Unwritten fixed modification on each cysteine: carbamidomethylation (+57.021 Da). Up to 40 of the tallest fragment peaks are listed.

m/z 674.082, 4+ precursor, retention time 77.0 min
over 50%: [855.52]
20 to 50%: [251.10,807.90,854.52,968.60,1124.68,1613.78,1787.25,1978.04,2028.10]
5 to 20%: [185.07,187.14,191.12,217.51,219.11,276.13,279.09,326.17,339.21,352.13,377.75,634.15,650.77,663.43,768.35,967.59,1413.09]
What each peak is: y16+ 1613.78, b2+ +DY 279.09, b7+ 768.35, a2+ 251.10
ID: DYASFALAGAIGCGATHGAMTPIDVVK
Match confidence: 60%

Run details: Sampled organism(s): Candida albicans. Conditions of this sample: strain: T0; genotype: wild type; material: cells; medium: YPD; time: exponential phase (OD 1.0-1.5). The peptides come from proteins digested with trypsin. Instrument = Q Exactive.